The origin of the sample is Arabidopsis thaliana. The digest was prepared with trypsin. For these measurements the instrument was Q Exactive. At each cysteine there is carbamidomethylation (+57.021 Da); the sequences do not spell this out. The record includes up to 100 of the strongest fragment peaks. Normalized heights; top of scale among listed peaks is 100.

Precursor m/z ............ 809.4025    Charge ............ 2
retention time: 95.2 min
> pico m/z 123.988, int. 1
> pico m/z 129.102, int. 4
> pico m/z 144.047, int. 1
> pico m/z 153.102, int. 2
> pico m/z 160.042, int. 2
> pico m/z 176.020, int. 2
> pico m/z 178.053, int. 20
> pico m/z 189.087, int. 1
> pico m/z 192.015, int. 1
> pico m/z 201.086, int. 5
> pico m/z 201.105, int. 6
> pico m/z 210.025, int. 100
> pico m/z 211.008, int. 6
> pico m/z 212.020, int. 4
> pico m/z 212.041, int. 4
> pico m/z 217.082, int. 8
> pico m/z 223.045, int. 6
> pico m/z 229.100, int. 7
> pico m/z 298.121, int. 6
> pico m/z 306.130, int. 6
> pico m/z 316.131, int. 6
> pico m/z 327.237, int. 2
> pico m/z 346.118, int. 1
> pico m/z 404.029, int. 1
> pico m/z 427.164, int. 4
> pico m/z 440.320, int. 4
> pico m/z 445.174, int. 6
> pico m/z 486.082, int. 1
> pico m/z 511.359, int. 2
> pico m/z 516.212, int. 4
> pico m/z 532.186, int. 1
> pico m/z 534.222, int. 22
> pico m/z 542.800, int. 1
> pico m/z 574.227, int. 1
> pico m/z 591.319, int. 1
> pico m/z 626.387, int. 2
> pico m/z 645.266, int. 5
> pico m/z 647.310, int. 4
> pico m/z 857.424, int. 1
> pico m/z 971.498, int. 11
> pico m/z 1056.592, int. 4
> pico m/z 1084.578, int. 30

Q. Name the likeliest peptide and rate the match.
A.
* KVVIADCGQLPMSEA (secure, 99%)

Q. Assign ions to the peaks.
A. y2-18 201.086 | int(PMS-18) 298.121 | y3 306.130 | int(PMS) 316.131 | b3 327.237 | int(CGQ) 346.118 | b4 440.320 | int(PMSE) 445.174 | b5 511.359 | y5-18 516.212 | y5 534.222 | b10(2+) 542.800 | b11(2+) 591.319 | b6 626.387 | y6 647.310 | b9 971.498 | a10 1056.592 | b10 1084.578

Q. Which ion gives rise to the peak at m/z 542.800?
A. What appears at m/z 542.800 is b10(2+), namely the first 10 residues (KVVIADCGQL), charge 2+.

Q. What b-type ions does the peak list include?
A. b3, b4, b5, b6, b9, b10 and b11.

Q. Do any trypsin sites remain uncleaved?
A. Yes, 1: after K1.

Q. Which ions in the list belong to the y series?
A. y3, y5 and y6.